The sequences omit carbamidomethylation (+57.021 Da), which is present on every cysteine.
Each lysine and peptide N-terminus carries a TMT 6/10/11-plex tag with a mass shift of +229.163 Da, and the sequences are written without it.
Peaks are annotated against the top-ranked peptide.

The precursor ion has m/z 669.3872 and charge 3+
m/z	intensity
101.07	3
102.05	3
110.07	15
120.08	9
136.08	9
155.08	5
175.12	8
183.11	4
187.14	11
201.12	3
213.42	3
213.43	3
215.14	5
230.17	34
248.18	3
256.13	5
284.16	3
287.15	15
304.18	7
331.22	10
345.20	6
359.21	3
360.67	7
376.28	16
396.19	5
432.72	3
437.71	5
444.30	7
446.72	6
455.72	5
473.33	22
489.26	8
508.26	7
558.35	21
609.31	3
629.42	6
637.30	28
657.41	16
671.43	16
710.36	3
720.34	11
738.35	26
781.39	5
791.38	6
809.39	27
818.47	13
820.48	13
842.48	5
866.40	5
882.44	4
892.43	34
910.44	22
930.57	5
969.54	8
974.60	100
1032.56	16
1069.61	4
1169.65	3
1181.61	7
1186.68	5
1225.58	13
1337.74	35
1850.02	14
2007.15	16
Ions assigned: 376.28 is y1 +K; 473.33 is y2 +P; 671.43 is y4 +PT; 974.60 is y6 +FR; 1186.68 is y8 +PN[Deamidated]; 331.22 is b1 +T; 444.30 is b2 +I; 558.35 is b3 +N; 657.41 is b4 +V; 820.48 is b5 +Y; 1032.56 is b7 +PN[Deamidated]; 1169.65 is y8-NH3; 629.42 is a4; 120.08 is immonium F; 136.08 is immonium Y; 230.17 is whole tag
Suggested sequence: TINVYPN[Deamidated]FRPTPK [very high]
PTMs: deamidation on N7
Mass error: -0.2 ppm
Share of listed intensity explained: 41%
Bond coverage: 9 of 12
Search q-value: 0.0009
Taxon: Homo sapiens

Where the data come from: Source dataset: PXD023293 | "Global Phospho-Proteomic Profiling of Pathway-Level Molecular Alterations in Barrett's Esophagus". The material is from Homo sapiens. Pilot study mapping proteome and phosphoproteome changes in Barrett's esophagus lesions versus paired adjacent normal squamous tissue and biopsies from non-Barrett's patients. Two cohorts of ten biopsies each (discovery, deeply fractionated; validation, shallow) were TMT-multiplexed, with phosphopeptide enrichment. The sample: material: esophageal biopsy; multiplexed: Barrett's esophagus, paired adjacent normal and non-Barrett's control biopsies. Protease for the digest: trypsin. Acquisition instrument: Q Exactive HF-X. Fragments with a clear isotope pattern were recalculated as singly charged ions.